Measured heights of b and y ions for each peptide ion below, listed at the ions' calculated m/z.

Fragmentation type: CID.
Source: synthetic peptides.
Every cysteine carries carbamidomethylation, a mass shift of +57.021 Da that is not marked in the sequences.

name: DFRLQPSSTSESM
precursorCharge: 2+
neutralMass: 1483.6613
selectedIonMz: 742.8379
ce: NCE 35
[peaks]
660.346 100 <b_5> | 825.329 82 <y_8> | 668.312 29 <b_12 2+> | 1248.585 13 <b_11> | 1032.511 9 <b_9>
844.431 8 <b_7> | 931.463 8 <b_8> | 532.288 6 <b_4> | 641.245 5 <y_6> | 953.388 5 <y_9>
419.204 4 <b_3> | 624.796 4 <b_11 2+> | 1119.543 4 <b_10> | 237.090 3 <y_2> | 554.213 3 <y_5>
1066.472 3 <y_10> | 453.165 2 <y_4> | 611.790 2 <y_11 2+> | 728.277 2 <y_7> | 757.399 2 <b_6>
685.324 1 <y_12 2+>

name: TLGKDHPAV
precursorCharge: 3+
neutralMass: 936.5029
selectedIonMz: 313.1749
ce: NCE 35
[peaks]
362.193 100 <y_7 2+> | 410.719 37 <b_8 2+> | 418.735 33 <y_8 2+> | 215.139 16 <b_2> | 286.176 6 <y_3>
118.086 4 <y_1> | 326.674 4 <b_6 2+>

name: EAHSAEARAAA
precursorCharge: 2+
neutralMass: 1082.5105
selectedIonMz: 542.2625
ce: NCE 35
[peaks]
442.223 100 <y_9 2+> | 497.739 56 <b_10 2+> | 746.379 53 <y_8> | 462.220 34 <b_9 2+> | 477.741 31 <y_10 2+>
659.347 31 <y_7> | 459.267 25 <y_5> | 588.310 16 <y_6> | 496.215 12 <b_5> | 425.178 9 <b_4>
625.258 9 <b_6> | 338.146 6 <b_3> | 388.230 6 <y_4> | 696.295 6 <b_7> | 426.702 3 <b_8 2+>
852.396 3 <b_8>

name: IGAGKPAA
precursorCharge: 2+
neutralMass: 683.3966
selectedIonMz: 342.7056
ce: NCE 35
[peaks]
571.320 100 <y_7> | 514.298 85 <y_6> | 171.113 46 <b_2> | 443.261 25 <y_5> | 242.150 11 <b_3>
258.145 7 <y_3> | 298.182 5 <b_7 2+> | 595.356 5 <b_7> | 386.240 2 <y_4> | 427.266 2 <b_5>
299.171 1 <b_4>

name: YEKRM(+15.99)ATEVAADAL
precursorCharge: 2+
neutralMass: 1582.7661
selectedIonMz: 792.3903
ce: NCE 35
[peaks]
691.324 100 <b_12 2+> | 726.843 92 <b_13 2+> | 646.337 59 <y_12 2+> | 633.811 42 <b_11 2+> | 1124.541 22 <b_9>
598.292 21 <b_10 2+> | 1025.472 15 <b_8> | 710.859 13 <y_13 2+> | 562.774 10 <b_9 2+> | 1195.578 10 <b_10>
513.240 8 <b_8 2+> | 559.309 6 <y_6> | 577.309 6 <b_4> | 460.240 5 <y_5> | 688.351 4 <y_7>
724.345 4 <b_5> | 896.429 4 <b_7> | 1266.615 4 <b_11> | 1007.471 3 <y_10> | 1163.573 3 <y_11>
293.113 2 <b_2> | 389.203 2 <y_4> | 448.718 2 <b_7 2+> | 1291.667 1 <y_12>

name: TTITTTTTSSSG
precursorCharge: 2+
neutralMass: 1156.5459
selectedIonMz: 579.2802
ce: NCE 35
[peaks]
640.278 100 <y_7> | 539.231 91 <y_6> | 438.183 52 <y_5> | 741.326 52 <y_8> | 518.282 48 <b_5>
619.330 47 <b_6> | 720.377 40 <b_7> | 821.425 34 <b_8> | 842.374 33 <y_9> | 417.234 29 <b_4>
337.135 22 <y_4> | 908.457 14 <b_9> | 955.458 12 <y_10> | 995.489 12 <b_10> | 250.103 7 <y_3>
316.187 7 <b_3> | 203.103 5 <b_2>

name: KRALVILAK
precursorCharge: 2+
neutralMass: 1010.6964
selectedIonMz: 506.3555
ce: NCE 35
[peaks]
865.598 100 <b_8> | 794.561 87 <b_7> | 681.477 66 <b_6> | 218.150 34 <y_2> | 331.234 25 <y_3>
442.308 24 <y_8 2+> | 568.393 24 <b_5> | 433.303 22 <b_8 2+> | 883.609 21 <y_8> | 397.784 15 <b_7 2+>
727.508 13 <y_7> | 444.318 12 <y_4> | 341.242 11 <b_6 2+> | 147.113 8 <y_1> | 469.325 8 <b_4>
285.203 6 <b_2> | 543.386 4 <y_5> | 356.240 3 <b_3> | 656.471 3 <y_6> | 284.700 2 <b_5 2+>
235.166 1 <b_4 2+> | 328.739 1 <y_6 2+>

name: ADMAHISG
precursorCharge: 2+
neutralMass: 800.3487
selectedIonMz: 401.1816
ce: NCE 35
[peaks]
615.292 100 <y_6> | 363.666 59 <b_7 2+> | 484.251 42 <y_5> | 187.071 40 <b_2> | 308.150 20 <y_6 2+>
639.292 17 <b_6> | 413.214 11 <y_4> | 318.112 10 <b_3> | 163.071 9 <y_2> | 730.319 9 <y_7>
726.324 7 <b_7> | 389.149 6 <b_4> | 526.208 6 <b_5> | 276.155 4 <y_3> | 365.663 4 <y_7 2+>